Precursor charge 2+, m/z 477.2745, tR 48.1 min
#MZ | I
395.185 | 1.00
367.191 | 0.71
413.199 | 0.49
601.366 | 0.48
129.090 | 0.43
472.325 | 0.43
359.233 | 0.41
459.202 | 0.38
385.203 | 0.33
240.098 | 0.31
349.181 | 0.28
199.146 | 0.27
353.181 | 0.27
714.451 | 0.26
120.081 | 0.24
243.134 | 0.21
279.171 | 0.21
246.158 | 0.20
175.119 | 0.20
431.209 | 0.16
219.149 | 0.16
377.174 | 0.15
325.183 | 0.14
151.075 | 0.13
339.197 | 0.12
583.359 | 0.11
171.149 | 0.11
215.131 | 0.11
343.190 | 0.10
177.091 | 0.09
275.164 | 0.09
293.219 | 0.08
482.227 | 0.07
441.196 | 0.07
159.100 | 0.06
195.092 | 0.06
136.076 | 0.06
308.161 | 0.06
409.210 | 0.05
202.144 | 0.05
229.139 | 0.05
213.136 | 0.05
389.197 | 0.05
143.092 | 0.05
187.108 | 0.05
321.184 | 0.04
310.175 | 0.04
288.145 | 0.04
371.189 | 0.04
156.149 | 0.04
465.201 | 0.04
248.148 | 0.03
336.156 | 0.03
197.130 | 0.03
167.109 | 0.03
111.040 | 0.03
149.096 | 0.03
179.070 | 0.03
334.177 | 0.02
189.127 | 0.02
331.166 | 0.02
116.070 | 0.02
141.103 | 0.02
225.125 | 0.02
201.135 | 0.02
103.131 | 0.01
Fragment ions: 175.119 [y1] | 246.158 [y2] | 472.325 [y4] | 601.366 [y5] | 714.451 [y6] | 240.098 [b2] | 353.181 [b3] | 482.227 [b4] | 583.359 [y5-H2O] | 336.156 [b3-NH3] | 465.201 [b4-NH3] | 325.183 [a3]
ID: [Gln->pyro-Glu]-QQLEILAR
Posterior probability: 0.99
Mods: cyclisation to pyroglutamate on the N-terminus
Chemical formula: C42H72N12O13
Precursor error: +0.3 ppm
Explained intensity: 25%
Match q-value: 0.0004
Neutral mass: 952.534 Da

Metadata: The digestion used trypsin.